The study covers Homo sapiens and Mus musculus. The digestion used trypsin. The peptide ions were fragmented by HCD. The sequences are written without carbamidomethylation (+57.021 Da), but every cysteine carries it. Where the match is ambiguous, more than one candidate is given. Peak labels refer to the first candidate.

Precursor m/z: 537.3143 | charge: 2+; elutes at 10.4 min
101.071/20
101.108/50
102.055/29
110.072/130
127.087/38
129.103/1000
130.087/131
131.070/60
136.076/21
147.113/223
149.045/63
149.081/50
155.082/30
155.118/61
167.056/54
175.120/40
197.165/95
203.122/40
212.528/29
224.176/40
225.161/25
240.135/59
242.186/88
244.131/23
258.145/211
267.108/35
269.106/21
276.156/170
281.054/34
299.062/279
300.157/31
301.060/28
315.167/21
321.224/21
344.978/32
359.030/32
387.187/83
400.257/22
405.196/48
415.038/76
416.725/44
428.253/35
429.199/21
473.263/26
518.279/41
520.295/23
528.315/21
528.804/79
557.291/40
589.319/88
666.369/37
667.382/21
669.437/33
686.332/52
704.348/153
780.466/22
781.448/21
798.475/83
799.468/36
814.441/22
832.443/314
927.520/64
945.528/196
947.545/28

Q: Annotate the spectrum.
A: [(147.113, "y1"), (276.156, "y2"), (405.196, "y3"), (518.279, "y4"), (589.319, "y5"), (704.348, "y6"), (832.443, "y7"), (416.725, "y7^2"), (945.528, "y8"), (473.263, "y8^2"), (242.186, "b2"), (669.437, "b6"), (798.475, "b7"), (927.520, "b8"), (129.103, "y1-H2O"), (130.087, "y1-NH3"), (258.145, "y2-H2O"), (387.187, "y3-H2O"), (686.332, "y6-H2O"), (224.176, "b2-H2O"), (225.161, "b2-NH3"), (780.466, "b7-H2O"), (781.448, "b7-NH3"), (101.108, "a1"), (528.315, "prec-H2O^2"), (528.804, "prec-NH3^2"), (244.131, "int(KD)"), (300.157, "int(DAI)"), (315.167, "int(KDA)"), (428.253, "int(LKDA)"), (429.199, "int(DAIE)"), (102.055, "imm. E")]

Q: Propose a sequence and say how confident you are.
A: KLKDAIEEK, probability 99%

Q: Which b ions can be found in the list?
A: b2, b6, b7 and b8.

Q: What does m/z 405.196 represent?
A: The peak at m/z 405.196 is the ion y3, which here means the last 3 residues (EEK), charge 1+.